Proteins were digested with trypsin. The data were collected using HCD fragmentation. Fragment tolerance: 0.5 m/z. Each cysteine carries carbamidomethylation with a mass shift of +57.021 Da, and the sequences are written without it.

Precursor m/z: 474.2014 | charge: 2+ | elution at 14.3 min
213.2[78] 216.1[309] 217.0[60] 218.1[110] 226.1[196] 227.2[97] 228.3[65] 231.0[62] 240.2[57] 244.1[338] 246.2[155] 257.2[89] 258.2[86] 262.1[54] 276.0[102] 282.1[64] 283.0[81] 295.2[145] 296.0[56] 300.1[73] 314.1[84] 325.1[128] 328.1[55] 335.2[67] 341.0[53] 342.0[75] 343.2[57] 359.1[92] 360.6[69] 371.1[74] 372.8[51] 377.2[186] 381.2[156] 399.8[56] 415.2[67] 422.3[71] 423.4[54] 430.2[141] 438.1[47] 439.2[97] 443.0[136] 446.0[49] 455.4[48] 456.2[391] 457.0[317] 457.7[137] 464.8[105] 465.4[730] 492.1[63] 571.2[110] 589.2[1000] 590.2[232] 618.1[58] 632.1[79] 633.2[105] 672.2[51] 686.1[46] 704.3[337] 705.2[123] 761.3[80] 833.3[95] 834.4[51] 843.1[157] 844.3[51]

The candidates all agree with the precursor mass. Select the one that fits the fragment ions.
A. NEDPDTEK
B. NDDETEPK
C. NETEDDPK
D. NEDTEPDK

Option A. Count of matched b and y ions: 13 for A, 4 for B, 5 for C and 8 for D.

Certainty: 99%
Peak identities:
| m/z | ion |
|---|---|
| 589.2 | y5 |
| 465.4 | parent-H2O^2 |
| 456.2 | b4 |
| 244.1 | b2 |
| 704.3 | y6 |
| 216.1 | a2 |
| 590.2 | y5 M+1 |
| 226.1 | b2-H2O |
| 377.2 | y3 |
| 295.2 | y5^2 |
| 705.2 | y6 M+1 |
| 571.2 | b5 |
| 276.0 | y2 |
| 439.2 | b4-NH3 |
| 833.3 | y7 |
| 359.1 | b3 |
| 342.0 | b3-NH3 |
| 492.1 | y4 |
| 341.0 | b3-H2O |
| 672.2 | b6 |
| 834.4 | y7 M+1 |
| 438.1 | b4-H2O |